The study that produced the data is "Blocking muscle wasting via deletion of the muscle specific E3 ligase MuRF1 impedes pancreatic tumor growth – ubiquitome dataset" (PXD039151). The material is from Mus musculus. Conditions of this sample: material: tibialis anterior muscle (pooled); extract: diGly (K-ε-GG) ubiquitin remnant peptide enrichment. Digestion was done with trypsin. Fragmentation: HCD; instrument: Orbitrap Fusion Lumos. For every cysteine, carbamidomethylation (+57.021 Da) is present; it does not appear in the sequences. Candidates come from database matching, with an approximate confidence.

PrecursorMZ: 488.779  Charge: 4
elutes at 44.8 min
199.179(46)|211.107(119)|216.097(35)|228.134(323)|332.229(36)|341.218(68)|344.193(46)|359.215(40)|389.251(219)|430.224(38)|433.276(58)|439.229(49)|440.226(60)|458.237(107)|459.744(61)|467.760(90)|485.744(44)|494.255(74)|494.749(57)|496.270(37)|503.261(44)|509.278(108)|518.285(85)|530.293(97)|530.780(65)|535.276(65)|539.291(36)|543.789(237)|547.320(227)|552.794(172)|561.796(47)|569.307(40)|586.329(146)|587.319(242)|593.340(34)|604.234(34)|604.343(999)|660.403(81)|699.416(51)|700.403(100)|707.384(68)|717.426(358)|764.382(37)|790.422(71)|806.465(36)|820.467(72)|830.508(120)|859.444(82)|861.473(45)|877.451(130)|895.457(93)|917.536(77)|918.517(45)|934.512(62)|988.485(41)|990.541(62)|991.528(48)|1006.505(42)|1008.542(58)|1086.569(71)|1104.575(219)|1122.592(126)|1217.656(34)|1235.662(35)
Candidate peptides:
* VQLLHTQNTSLINTK(+114.04)K (99%)
Mods: a diglycine remnant of ubiquitin on K15; Intensity explained: 63%; Bonds covered: 9 of 15
Labelled peaks: b2-NH3 = 211.11, int. NT = 216.10, b2 = 228.13, b3 = 341.22, int. TK(+114.04) = 344.19, y5++ = 359.22, y2 = 389.25, int. NTK(+114.04)-H2O = 440.23, int. NTK(+114.04) = 458.24, b8++ = 467.76, b9-H2O++ = 509.28, b9++ = 518.29, b10-H2O++ = 552.79, b10++ = 561.80, y4-H2O = 586.33, y4-NH3 = 587.32, y4 = 604.34, y5-H2O = 699.42, y5-NH3 = 700.40, y5 = 717.43, b7 = 820.47, y6 = 830.51, y7 = 917.54, b8 = 934.51, b10-H2O = 1104.58, b10 = 1122.59, b11-H2O = 1217.66